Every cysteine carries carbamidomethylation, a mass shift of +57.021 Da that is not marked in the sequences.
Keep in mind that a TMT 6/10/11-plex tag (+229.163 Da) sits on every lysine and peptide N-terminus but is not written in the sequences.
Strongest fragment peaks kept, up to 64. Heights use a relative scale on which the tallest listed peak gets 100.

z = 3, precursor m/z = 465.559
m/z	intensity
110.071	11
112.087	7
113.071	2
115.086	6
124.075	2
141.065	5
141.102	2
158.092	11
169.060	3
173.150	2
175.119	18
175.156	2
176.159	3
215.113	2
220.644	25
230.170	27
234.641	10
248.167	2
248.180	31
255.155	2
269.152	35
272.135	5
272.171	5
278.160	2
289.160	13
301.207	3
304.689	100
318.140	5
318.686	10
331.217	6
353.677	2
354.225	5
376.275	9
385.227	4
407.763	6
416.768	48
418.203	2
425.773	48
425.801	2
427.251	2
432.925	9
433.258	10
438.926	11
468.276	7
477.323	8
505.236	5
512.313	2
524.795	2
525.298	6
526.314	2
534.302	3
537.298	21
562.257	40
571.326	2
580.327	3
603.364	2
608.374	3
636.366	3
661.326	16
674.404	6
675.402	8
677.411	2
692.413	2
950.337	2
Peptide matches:
1) THS[Phospho]VVGSEGGR | almost certain, 99%
Formula: C51[13C]4H93N17[15N]O22P
Matched intensity: 38%
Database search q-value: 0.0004
Protein match: Flagellar associated protein (CHLRE_16g696050v5, A0A2K3CS70)
Location: 850-860
Taxon: Chlamydomonas reinhardtii
Order not shown by the fragments: none
Matched peaks: 562.257 y6 | 269.152 b3-H3PO4++ | 230.170 whole tag | 537.298 b3-H3PO4 | 175.119 y1 | 661.326 y7 | 289.160 y3 | 158.092 y1-NH3 | 110.071 imm(H) | 318.686 b4-H3PO4++ | 234.641 b2++ | 468.276 b2 | 112.087 imm(R-NH3) | 331.217 b1 | 505.236 y5 | 318.140 b3++ | 272.135 y3-NH3 | 636.366 b4-H3PO4 | 418.203 y4 | 215.113 y2-NH3

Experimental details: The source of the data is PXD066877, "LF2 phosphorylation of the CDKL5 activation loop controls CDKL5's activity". Biological source: Chlamydomonas reinhardtii. The sample: method: TMT 6-plex, Q Exactive Plus. The protein sample was treated with trypsin for digestion. Fragmentation used: HCD.